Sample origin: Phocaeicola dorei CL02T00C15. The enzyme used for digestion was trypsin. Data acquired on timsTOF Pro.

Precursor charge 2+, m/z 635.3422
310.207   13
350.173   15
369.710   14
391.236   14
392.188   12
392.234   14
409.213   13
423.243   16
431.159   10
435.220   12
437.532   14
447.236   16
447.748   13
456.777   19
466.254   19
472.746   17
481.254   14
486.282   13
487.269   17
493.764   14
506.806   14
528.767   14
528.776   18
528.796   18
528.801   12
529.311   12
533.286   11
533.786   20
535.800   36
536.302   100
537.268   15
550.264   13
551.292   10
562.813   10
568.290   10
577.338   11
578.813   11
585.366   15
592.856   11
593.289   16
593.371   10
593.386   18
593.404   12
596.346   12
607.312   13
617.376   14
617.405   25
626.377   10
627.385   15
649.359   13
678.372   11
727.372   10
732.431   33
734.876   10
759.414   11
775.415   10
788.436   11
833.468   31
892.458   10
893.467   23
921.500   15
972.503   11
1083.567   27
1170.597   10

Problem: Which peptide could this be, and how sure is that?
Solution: VSSYTDLILMK [99%]

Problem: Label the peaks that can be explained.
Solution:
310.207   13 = n/a
350.173   15 = n/a
369.710   14 = n/a
391.236   14 = y3
392.188   12 = n/a
392.234   14 = n/a
409.213   13 = n/a
423.243   16 = n/a
431.159   10 = n/a
435.220   12 = n/a
437.532   14 = n/a
447.236   16 = n/a
447.748   13 = n/a
456.777   19 = n/a
466.254   19 = n/a
472.746   17 = n/a
481.254   14 = n/a
486.282   13 = n/a
487.269   17 = n/a
493.764   14 = n/a
506.806   14 = n/a
528.767   14 = n/a
528.776   18 = n/a
528.796   18 = n/a
528.801   12 = n/a
529.311   12 = n/a
533.286   11 = y9-H2O++
533.786   20 = y9-NH3++
535.800   36 = n/a
536.302   100 = n/a
537.268   15 = n/a
550.264   13 = n/a
551.292   10 = n/a
562.813   10 = n/a
568.290   10 = n/a
577.338   11 = n/a
578.813   11 = n/a
585.366   15 = n/a
592.856   11 = n/a
593.289   16 = n/a
593.371   10 = n/a
593.386   18 = n/a
593.404   12 = n/a
596.346   12 = n/a
607.312   13 = n/a
617.376   14 = n/a
617.405   25 = y5
626.377   10 = n/a
627.385   15 = n/a
649.359   13 = n/a
678.372   11 = n/a
727.372   10 = n/a
732.431   33 = y6
734.876   10 = n/a
759.414   11 = n/a
775.415   10 = n/a
788.436   11 = n/a
833.468   31 = y7
892.458   10 = n/a
893.467   23 = n/a
921.500   15 = n/a
972.503   11 = n/a
1083.567   27 = y9
1170.597   10 = y10

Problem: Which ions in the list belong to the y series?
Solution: y3, y5, y6, y7, y9 and y10.

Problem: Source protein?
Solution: DUF1599 domain-containing protein (FSA04_13920, A0A5C6L1T4), residues 128 to 138; number of other genes with the same peptide: 1.